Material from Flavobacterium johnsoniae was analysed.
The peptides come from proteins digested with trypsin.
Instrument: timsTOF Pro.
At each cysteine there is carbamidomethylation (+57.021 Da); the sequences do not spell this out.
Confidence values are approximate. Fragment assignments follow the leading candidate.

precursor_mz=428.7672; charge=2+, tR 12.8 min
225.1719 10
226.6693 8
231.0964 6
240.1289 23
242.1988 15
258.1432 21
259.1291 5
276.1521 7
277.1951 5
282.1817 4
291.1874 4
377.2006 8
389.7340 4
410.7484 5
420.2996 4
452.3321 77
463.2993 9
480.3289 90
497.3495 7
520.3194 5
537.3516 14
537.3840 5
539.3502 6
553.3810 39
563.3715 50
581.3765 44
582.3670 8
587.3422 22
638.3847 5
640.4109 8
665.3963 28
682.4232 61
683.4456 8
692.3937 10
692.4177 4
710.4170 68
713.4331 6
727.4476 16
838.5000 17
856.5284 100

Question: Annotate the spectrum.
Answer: b4 480.3289; a4 452.3321; b6 710.4170; y6-H2O 682.4232; b5-H2O 563.3715; b5 581.3765; a5 553.3810; y5 587.3422; y2-H2O 258.1432; a2 242.1988; b4-NH3 463.2993; y3 377.2006; y2 276.1521; TE internal 231.0964; y2-NH3 259.1291; b5(2+) 291.1874; b5-H2O(2+) 282.1817; b6-H2O 692.4177

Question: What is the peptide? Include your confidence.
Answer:
  RIPITEK - highly likely

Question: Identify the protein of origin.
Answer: Transporter (SAMN05444388_102590, A0A1M5JLB0), residues 98 to 104.

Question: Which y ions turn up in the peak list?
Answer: y2, y3 and y5.

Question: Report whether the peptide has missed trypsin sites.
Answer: Yes; the enzyme missed 1, after R1.

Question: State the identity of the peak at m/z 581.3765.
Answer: The ion b5 gives the peak at m/z 581.3765; it corresponds to the first 5 residues (RIPIT), charge 1+.